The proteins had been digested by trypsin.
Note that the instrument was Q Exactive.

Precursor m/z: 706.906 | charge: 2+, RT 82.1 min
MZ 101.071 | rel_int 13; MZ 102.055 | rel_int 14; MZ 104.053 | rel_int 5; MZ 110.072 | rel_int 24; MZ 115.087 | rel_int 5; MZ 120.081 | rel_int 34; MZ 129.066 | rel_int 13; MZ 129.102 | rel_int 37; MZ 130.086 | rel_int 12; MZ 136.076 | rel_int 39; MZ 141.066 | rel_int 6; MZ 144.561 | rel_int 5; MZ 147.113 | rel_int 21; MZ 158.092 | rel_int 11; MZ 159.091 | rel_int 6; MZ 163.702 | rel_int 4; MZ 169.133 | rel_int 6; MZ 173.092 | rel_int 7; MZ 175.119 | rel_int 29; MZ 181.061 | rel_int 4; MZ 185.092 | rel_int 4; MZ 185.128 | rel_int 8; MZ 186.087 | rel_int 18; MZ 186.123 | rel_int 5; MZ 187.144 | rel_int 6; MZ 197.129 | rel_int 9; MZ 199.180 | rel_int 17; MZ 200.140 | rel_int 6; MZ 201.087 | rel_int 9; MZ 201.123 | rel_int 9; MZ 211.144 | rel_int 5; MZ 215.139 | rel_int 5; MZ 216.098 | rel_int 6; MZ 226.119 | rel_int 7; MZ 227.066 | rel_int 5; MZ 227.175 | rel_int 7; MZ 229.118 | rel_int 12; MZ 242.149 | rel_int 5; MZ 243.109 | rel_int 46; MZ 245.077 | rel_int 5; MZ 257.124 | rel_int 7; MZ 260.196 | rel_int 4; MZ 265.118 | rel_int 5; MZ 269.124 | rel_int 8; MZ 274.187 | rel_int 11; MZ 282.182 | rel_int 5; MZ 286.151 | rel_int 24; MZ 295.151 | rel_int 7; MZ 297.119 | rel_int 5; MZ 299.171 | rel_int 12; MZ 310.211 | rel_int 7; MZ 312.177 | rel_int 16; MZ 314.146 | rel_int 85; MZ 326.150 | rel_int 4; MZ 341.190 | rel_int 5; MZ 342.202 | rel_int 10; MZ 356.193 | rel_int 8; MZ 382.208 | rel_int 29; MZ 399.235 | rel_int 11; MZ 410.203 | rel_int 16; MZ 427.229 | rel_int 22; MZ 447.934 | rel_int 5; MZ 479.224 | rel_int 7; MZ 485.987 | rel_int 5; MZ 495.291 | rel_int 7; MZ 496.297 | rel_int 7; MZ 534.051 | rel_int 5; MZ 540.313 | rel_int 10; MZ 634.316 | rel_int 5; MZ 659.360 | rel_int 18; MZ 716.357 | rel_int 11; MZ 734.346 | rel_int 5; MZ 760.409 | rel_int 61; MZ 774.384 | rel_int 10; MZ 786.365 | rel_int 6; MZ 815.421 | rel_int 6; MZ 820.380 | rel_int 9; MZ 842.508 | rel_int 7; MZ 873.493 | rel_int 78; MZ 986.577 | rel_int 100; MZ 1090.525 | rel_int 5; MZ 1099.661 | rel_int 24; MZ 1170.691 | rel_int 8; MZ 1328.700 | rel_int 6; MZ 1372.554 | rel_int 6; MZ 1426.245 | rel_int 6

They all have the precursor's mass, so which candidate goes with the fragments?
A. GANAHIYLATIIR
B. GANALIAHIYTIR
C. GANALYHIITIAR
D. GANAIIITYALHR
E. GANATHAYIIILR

D - GANAIIITYALHR. Series b and y, matched ions: 6 for A, 10 for B, 8 for C, 14 for D and 7 for E.

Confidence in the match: confident
Peak assignments:
101.071	a2
110.072	imm. H
129.066	b2
136.076	imm. Y
158.092	y1-NH3
175.119	y1
185.128	int AI
186.087	int AN
187.144	int IT-CO
197.129	int IT-H2O
199.180	int II-CO
215.139	int IT
227.175	int II
243.109	b3
257.124	int ANA
265.118	int TY
286.151	a4
295.151	y2-NH3
297.119	b4-NH3
299.171	int NAI
312.177	y2
314.146	b4
399.235	a5
410.203	b5-NH3
427.229	b5
496.297	y4
540.313	b6
659.360	y5
760.409	y6
873.493	y7
986.577	y8
1099.661	y9
1170.691	y10